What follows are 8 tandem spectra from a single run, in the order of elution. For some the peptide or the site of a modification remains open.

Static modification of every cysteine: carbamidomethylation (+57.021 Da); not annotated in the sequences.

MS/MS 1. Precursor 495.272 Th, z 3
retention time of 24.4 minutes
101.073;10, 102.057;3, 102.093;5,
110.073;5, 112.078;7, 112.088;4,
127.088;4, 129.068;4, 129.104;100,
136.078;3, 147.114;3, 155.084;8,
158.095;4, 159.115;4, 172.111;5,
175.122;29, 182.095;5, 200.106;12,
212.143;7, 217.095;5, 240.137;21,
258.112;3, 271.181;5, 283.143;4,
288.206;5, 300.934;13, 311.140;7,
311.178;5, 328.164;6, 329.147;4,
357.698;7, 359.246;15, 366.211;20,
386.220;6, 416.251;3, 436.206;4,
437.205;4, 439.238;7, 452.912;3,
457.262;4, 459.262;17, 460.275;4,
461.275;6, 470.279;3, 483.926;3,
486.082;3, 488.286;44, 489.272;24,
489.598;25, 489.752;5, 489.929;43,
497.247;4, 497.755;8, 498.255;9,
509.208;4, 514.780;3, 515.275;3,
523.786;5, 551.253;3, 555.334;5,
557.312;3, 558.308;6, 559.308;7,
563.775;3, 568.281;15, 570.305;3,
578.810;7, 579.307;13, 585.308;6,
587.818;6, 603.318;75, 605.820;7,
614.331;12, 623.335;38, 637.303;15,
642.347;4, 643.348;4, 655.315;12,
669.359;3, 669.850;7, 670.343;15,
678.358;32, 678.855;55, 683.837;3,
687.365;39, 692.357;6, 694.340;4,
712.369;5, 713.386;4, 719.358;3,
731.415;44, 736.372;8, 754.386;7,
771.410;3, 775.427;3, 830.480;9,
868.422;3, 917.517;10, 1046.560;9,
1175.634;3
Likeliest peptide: unidentified

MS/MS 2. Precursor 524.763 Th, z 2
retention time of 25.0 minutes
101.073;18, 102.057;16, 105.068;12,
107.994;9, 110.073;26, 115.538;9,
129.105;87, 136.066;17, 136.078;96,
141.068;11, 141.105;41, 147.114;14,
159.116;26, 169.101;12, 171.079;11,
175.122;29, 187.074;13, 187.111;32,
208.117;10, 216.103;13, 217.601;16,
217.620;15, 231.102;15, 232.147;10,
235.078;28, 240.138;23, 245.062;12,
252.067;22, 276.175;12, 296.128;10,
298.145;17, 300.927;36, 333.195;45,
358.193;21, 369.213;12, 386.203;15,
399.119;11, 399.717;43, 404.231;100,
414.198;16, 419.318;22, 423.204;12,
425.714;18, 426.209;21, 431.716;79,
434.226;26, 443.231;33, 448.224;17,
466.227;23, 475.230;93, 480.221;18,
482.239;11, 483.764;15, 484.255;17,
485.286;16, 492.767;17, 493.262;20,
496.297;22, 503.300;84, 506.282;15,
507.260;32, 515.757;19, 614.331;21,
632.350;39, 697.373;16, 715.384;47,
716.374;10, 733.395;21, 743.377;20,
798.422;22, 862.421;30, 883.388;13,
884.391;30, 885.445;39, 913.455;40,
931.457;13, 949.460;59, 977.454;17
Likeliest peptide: VSM(ox)T(-h2o)EVAGTR [moderate, 75%]; alternatively VSM(ox)TE(-h2o)VAGTR [very weak, 15%]
Too few site-determining ions to place the modification firmly.
Marked peaks (first sequence): 175.12 y1 | 276.18 y2 | 333.20 y3 | 404.23 y4 | 503.30 y5 | 632.35 y6 | 715.38 y7 | 358.19 y7(2+) | 862.42 y8 | 431.72 y8(2+) | 949.46 y9 | 475.23 y9(2+) | 187.11 b2 | 485.29 y5-H2O | 614.33 y6-H2O | 697.37 y7-H2O | 798.42 y8-CH4SO | 399.72 y8-CH4SO(2+) | 423.20 y8-NH3(2+) | 443.23 y9-CH4SO(2+) | 466.23 y9-H2O(2+) | 169.10 b2-H2O | 159.12 a2 | 492.77 p-CH4SO(2+) | 515.76 p-H2O(2+) | 102.06 imm(E)

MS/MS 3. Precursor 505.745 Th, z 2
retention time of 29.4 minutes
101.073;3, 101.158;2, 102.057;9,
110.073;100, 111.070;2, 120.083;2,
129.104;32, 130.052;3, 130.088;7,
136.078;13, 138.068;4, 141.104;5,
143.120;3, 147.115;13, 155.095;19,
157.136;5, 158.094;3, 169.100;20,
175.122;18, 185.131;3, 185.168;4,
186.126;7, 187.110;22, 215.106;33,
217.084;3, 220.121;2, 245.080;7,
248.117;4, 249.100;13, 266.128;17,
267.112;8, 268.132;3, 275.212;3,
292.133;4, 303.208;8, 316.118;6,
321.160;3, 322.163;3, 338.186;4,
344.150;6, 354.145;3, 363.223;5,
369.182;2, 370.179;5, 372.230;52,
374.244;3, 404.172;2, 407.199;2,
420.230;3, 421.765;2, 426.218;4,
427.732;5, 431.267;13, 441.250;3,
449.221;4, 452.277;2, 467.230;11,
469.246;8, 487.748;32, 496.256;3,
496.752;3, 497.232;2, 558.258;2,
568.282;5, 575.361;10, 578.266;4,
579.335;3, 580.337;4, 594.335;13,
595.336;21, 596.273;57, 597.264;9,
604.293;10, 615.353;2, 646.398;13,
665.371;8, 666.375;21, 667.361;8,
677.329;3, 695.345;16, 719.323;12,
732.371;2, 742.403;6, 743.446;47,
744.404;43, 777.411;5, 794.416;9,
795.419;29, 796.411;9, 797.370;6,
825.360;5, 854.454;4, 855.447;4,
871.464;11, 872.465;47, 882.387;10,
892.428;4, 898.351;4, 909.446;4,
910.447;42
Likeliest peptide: KYN(deam)GWADR [weak, 50%]
Marked peaks: 175.12 y1 | 604.29 y5 | 719.32 y6 | 882.39 y7 | 407.20 b3 | 158.09 y1-NH3 | 497.23 p-NH3(2+) | 136.08 imm(Y)

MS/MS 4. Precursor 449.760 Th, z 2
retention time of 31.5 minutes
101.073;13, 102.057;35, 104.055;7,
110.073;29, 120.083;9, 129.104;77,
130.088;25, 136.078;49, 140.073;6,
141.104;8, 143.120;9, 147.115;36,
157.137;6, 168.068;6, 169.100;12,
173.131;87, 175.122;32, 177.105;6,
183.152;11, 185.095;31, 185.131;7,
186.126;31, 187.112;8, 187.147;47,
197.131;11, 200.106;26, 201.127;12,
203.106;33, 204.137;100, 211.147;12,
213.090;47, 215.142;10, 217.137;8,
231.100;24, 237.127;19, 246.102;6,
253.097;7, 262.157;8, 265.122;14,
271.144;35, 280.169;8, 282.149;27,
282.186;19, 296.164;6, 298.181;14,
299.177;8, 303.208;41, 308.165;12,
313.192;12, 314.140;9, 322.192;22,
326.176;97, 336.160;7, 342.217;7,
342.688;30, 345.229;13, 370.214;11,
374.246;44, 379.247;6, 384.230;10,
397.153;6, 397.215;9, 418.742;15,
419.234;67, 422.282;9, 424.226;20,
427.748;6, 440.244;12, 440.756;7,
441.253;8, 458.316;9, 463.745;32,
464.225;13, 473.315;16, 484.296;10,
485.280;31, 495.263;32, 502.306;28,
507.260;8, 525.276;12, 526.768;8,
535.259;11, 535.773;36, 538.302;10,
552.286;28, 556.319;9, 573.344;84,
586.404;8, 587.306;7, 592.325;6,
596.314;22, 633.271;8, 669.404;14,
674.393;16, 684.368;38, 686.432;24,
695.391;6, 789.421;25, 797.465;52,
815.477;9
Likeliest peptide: TE(-h2o)LAQAVGK [weak, 45%]; alternatively T(-h2o)ELAQAVGK [weak, 40%]
Too few site-determining ions to place the modification firmly.
Marked peaks (first sequence): 147.12 y1 | 204.14 y2 | 303.21 y3 | 374.25 y4 | 502.31 y5 | 573.34 y6 | 686.43 y7 | 797.47 y8 | 213.09 b2 | 326.18 b3 | 397.22 b4 | 525.28 b5 | 596.31 b6 | 129.10 y1-H2O | 130.09 y1-NH3 | 186.13 y2-H2O | 187.11 y2-NH3 | 485.28 y5-NH3 | 556.32 y6-NH3 | 669.40 y7-NH3 | 308.17 b3-H2O | 507.26 b5-H2O | 185.10 a2 | 298.18 a3 | 440.76 p-H2O(2+) | 271.14 int. AQA | 296.16 int. E(-h2o)LA | 299.18 int. QAV | 313.19 int. LAQ | 370.21 int. AQAV | 384.23 int. LAQA | 424.23 int. E(-h2o)LAQ | 101.07 imm(Q)

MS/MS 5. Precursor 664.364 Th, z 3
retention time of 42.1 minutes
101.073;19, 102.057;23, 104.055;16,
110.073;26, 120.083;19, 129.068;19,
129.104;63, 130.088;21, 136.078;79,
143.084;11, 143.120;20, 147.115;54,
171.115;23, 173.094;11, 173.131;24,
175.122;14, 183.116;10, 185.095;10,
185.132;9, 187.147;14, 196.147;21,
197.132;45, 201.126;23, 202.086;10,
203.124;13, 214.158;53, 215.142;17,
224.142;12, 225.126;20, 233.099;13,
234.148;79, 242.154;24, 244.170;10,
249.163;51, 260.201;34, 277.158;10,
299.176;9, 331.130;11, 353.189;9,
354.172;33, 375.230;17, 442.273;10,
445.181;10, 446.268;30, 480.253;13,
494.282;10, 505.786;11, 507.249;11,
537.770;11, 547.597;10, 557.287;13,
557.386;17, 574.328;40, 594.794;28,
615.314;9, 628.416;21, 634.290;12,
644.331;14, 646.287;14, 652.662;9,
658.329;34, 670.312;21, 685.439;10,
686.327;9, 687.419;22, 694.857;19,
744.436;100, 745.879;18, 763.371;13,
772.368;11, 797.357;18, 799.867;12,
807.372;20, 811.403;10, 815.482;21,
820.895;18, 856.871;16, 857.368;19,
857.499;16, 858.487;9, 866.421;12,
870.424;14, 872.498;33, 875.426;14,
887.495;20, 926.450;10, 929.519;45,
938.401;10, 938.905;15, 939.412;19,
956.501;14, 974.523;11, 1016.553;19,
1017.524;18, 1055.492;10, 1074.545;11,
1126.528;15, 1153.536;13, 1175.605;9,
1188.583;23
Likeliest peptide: KTLTIAGSDSSGGAGLQADLK picked at isotope +1 [very strong, 99%]
Marked peaks: 147.12 y1 | 260.20 y2 | 375.23 y3 | 446.27 y4 | 574.33 y5 | 687.42 y6 | 744.44 y7 | 872.50 y9 | 929.52 y10 | 1016.55 y11 | 628.42 b6 | 685.44 b7 | 887.50 b9 | 974.52 b10 | 1175.61 b13 | 129.10 y1-H2O | 130.09 y1-NH3 | 615.31 b14-NH3(2+) | 202.09 int. SGG | 242.15 int. IAG | 299.18 int. GLQ | 331.13 int. AGSD | 101.07 imm(Q)

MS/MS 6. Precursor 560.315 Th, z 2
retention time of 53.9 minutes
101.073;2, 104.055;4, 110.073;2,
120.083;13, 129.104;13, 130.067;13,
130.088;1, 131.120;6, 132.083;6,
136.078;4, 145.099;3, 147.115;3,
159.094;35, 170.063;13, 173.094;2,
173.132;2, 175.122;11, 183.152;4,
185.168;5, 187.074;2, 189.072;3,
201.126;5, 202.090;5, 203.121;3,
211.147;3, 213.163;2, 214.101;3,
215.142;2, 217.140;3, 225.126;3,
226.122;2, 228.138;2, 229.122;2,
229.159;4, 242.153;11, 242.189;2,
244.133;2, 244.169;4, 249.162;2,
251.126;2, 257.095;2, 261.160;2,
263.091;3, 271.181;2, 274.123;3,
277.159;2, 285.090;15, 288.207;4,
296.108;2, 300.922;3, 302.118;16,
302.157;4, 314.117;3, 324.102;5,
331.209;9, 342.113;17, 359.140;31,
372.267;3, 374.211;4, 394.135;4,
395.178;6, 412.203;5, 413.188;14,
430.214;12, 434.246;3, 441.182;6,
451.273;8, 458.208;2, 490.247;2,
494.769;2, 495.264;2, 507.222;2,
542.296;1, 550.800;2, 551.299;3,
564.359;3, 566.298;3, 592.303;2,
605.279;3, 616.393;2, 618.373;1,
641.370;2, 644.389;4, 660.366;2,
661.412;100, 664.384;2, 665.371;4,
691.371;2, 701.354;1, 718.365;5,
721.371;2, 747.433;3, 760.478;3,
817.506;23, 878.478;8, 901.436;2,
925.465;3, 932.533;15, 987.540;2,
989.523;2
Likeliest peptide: LQMMMIKPK [strong, 85%]
Marked peaks: 147.12 y1 | 244.17 y2 | 372.27 y3 | 616.39 y5 | 747.43 y6 | 878.48 y7 | 242.15 b2 | 129.10 y1-H2O | 130.09 y1-NH3 | 495.26 y8-NH3(2+) | 225.13 b2-NH3 | 101.07 imm(Q) | 104.06 imm(M)

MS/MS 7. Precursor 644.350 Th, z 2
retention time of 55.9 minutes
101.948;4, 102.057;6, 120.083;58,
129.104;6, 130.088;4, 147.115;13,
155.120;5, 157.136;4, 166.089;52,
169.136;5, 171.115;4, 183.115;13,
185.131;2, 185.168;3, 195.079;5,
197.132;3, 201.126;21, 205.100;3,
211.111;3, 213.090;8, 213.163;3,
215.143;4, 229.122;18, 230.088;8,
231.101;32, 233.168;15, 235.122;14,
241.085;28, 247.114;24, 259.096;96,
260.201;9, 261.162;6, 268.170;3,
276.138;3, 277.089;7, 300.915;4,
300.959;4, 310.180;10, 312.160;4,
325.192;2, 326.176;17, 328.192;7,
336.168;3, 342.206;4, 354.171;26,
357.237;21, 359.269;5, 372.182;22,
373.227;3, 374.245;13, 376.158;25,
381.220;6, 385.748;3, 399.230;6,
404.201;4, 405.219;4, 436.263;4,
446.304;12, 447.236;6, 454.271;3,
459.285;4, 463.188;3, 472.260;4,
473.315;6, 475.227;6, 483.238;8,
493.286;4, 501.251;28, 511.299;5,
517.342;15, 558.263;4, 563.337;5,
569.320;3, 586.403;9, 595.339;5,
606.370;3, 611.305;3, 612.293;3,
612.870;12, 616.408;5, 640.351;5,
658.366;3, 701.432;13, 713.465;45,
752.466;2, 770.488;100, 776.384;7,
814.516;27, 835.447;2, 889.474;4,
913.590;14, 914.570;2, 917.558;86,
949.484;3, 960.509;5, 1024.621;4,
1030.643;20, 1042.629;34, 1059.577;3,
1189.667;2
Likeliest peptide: EVVAIFQPHTF [very strong, 99%]
Marked peaks: 166.09 y1 | 404.20 y3 | 501.25 y4 | 776.38 y6 | 889.47 y7 | 960.51 y8 | 1059.58 y9 | 229.12 b2 | 328.19 b3 | 399.23 b4 | 483.24 y4-H2O | 611.31 y5-H2O | 211.11 b2-H2O | 310.18 b3-H2O | 381.22 b4-H2O | 102.06 a1 | 201.13 a2 | 120.08 imm(F)

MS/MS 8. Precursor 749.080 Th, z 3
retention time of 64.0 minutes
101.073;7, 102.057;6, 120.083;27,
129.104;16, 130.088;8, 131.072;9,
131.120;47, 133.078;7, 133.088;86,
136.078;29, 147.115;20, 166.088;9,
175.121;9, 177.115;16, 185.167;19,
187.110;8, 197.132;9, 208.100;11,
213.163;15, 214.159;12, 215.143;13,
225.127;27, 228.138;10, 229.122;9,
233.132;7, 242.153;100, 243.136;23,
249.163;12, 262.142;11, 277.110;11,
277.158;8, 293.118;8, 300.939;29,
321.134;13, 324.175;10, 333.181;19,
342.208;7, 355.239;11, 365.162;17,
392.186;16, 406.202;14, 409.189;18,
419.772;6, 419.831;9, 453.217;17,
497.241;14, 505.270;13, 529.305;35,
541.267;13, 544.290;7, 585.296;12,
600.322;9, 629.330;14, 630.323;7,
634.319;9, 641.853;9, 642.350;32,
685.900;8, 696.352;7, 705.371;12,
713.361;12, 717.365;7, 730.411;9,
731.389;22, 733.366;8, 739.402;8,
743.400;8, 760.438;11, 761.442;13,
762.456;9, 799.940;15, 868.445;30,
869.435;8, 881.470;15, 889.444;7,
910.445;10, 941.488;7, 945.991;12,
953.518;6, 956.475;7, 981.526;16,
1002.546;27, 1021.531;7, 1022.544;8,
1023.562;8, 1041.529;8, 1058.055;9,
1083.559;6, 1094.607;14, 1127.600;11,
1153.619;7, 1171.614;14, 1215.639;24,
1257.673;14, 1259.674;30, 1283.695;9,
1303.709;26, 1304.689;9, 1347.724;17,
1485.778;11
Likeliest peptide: LQLEYIDLYLIHW(ox)PVADK [moderate, 75%]
Marked peaks: 147.12 y1 | 262.14 y2 | 333.18 y3 | 529.31 y5 | 731.39 y6 | 868.45 y7 | 981.53 y8 | 1094.61 y9 | 1257.67 y10 | 629.33 y10(2+) | 1485.78 y12 | 743.40 y12(2+) | 799.94 y13(2+) | 881.47 y14(2+) | 945.99 y15(2+) | 1002.55 y16(2+) | 242.15 b2 | 355.24 b3 | 760.44 b6 | 129.10 y1-H2O | 130.09 y1-NH3 | 713.36 y6-H2O | 1058.06 y17-NH3(2+) | 225.13 b2-NH3 | 630.32 b5-NH3 | 1041.53 b17-NH3(2+) | 214.16 a2 | 342.21 int. IDL | 392.19 int. YID | 406.20 int. LEY | 505.27 int. YIDL | 101.07 imm(Q) | 102.06 imm(E) | 136.08 imm(Y)

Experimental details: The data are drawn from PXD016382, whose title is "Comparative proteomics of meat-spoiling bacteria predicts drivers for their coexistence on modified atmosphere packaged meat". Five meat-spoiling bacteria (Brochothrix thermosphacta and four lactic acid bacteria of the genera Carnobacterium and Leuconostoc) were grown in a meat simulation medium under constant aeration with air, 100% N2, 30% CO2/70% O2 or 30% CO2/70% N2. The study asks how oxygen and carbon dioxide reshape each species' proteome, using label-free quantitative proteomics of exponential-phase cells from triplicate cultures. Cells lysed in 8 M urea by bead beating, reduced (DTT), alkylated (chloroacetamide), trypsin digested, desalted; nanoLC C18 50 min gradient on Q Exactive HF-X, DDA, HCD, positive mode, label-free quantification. enzyme=trypsin. Instrument and fragmentation method: Q Exactive HF-X, HCD.